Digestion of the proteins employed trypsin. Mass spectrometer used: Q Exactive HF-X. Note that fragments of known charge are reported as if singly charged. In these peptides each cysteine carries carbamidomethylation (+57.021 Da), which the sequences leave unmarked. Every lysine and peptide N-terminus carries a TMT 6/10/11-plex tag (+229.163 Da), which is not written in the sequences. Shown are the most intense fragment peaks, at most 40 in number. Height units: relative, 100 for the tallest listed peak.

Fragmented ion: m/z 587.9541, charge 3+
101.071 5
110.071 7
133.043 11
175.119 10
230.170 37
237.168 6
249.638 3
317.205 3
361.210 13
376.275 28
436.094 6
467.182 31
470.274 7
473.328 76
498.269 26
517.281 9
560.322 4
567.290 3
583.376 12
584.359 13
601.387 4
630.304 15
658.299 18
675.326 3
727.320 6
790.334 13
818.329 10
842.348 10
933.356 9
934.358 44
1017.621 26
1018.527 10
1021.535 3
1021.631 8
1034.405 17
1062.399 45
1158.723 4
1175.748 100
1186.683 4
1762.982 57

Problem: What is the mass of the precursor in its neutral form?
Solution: Neutral mass = 3 × (m/z − 1.00728) = 1760.840 Da.

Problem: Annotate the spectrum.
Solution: y1 +K 376.275, y2 +P 473.328, y2²⁺ 237.168, y3 +Q 601.387, b1 +M 361.210, b2 +H 498.269, b2²⁺ 249.638, b3 +C 658.299, b4 +C 818.329, b5 +D 933.356, b5²⁺ 467.182, b6 +E 1062.399, y3-H2O 583.376, y3-NH3 584.359, a2 470.274, a3 630.304, a4 790.334, a6 1034.405, int. CCD 436.094, immonium Q 101.071, immonium H 110.071, immonium C(cam) 133.043, intact tag 230.170

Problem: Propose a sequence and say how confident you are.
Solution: MHCCDEVQPK (prob. 99%)

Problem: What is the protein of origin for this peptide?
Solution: DNA replication licensing factor MCM6 (MCM6, Q14566), residues 634 to 643.

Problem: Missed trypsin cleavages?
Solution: Zero missed sites.

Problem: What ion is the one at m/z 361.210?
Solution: It is b1 at m/z 361.210: the first residue (M), charge 1+.